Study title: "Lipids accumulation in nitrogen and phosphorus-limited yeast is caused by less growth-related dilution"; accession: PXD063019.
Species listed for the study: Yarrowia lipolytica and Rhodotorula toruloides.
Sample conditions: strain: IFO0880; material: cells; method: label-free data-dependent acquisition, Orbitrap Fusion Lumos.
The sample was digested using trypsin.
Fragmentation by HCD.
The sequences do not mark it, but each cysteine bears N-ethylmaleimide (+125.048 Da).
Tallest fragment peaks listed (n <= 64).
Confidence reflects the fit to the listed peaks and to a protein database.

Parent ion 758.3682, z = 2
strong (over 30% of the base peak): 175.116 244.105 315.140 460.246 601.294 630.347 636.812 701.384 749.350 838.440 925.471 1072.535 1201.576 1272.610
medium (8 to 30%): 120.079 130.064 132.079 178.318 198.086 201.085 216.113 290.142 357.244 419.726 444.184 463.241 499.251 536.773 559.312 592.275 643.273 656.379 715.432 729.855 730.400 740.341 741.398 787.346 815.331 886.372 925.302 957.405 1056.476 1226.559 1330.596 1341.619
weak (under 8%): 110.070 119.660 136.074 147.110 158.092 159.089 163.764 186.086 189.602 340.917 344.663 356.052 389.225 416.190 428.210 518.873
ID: GWAEFSHAAVGIDR - confident
Calculated monoisotopic mass: 1514.7266 Da | Mass error: -3.2 ppm | Cleavages seen: 12 of 13 | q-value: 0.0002 | Order taken from the database: G11-I12
Peaks accounted for:
y9	925.471
y12^2	636.812
y10	1072.535
y1	175.116
y8	838.440
y7	701.384
b2	244.105
y6	630.347
y11	1201.576
prec-18^2	749.350
y12	1272.610
y4	460.246
y11^2	601.294
b3	315.140
y10^2	536.773
y5	559.312
b8	886.372
b7	815.331
b10	1056.476
b4	444.184
y8^2	419.726
b9	957.405
y9^2	463.241
a2	216.113
a7	787.346
internal-AE	201.085
y2	290.142
y13^2	729.855
imm(F)	120.079
a4	416.190
imm(W)	159.089
y1-17	158.092
imm(H)	110.070